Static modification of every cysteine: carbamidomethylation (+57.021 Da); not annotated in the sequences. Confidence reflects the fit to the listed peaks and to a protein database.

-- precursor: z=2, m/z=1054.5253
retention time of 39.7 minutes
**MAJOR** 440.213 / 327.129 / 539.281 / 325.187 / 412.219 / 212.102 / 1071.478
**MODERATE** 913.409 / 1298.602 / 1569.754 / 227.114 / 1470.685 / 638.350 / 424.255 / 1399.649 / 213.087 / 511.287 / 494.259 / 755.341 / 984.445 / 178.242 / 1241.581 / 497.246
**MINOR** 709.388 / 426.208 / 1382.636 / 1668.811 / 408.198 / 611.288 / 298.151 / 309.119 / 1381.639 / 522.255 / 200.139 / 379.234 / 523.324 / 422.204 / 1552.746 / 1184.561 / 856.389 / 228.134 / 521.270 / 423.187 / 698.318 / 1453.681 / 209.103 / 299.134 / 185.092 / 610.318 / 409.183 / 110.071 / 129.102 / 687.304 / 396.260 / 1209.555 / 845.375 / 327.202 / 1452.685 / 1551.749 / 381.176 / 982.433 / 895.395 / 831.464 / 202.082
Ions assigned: {"y2 +HA": 227.114, "y3 +A": 298.151, "y4 +Q": 426.208, "y5 +A": 497.246, "y6 +N": 611.288, "y7 +S": 698.318, "y8 +G": 755.341, "y9 +T": 856.389, "y10 +G": 913.409, "y11 +A": 984.445, "y12 +S": 1071.478, "y13 +I": 1184.561, "y14 +G": 1241.581, "y15 +G": 1298.602, "y16 +T": 1399.649, "y17 +A": 1470.685, "y18 +V": 1569.754, "y19 +V": 1668.811, "b2 +DP": 213.087, "b3 +N": 327.129, "b4 +L": 440.213, "b5 +V": 539.281, "b6 +V": 638.350, "b7 +A": 709.388, "y2-18": 209.103, "y4-18": 408.198, "y4-17": 409.183, "y10-18": 895.395, "y16-18": 1381.639, "y16-17": 1382.636, "y17-18": 1452.685, "y18-18": 1551.749, "y18-17": 1552.746, "b3-18": 309.119, "b4-18": 422.204, "b4-17": 423.187, "b5-18": 521.270, "b5-17": 522.255, "a2": 185.092, "a3": 299.134, "a4": 412.219, "a5": 511.287, "internal NL-28": 200.139, "internal SN": 202.082, "internal PN": 212.102, "internal NL": 228.134, "internal PNL": 325.187, "internal NLV": 327.202, "internal PNLV": 424.255, "internal PNLVV": 523.324, "H immonium": 110.071, "y17-18 M+1": 1453.681}
Suggested sequence: DPNLVVATGGISAGTGSNAQAHA [99%]
Modified residues: none | Theoretical neutral mass: 2107.0294 Da | Explained intensity: 92% | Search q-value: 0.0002 | Source protein: SusC/RagA family protein (CTI16_01175, A0AAJ3RIA0) | Neutral mass: 2107.036 Da | Cleavage: one end was not made by the enzyme

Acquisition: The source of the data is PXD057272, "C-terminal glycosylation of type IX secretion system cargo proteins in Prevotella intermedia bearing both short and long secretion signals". Sample origin: Prevotella intermedia ATCC 25611 = DSM 20706. Experimental condition: strain: ATCC 25611; medium: brain-heart infusion and tryptic soy broth with hemin, vitamin K and cysteine; time: 24 h growth. Digestion of the proteins employed trypsin. The instrument in this experiment was Orbitrap Fusion Lumos.